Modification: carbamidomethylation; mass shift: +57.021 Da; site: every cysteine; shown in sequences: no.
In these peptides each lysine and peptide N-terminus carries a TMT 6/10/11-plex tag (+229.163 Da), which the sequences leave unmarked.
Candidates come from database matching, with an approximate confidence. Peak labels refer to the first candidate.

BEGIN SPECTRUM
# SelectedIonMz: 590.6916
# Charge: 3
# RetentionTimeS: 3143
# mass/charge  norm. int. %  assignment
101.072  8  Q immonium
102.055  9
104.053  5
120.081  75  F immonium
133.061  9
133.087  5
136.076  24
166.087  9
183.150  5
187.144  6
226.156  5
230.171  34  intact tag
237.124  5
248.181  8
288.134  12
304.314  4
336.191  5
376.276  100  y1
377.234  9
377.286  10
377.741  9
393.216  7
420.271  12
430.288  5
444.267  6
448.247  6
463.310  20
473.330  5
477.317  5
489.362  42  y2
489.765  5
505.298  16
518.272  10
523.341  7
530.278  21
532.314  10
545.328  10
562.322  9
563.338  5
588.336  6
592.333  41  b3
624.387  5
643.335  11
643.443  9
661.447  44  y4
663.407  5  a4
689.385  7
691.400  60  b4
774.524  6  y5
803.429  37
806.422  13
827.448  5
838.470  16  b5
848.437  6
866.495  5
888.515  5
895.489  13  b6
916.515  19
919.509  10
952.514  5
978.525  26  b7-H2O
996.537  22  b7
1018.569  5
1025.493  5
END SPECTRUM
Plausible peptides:
1. FSQVFGTLATLK (98%)
Modified residues: only the fixed ones; Explained intensity: 52%; Protein: Transmembrane protein 186 (Tmem186, Q4KLZ1); Protein's organism: Rattus norvegicus

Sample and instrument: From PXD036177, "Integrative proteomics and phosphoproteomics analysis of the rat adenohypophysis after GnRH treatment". Species of origin: Rattus norvegicus. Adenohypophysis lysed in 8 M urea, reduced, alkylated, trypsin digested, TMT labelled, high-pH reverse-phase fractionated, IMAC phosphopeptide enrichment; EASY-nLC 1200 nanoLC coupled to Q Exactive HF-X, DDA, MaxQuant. Cleavage enzyme: trypsin. Ions fragmented via HCD.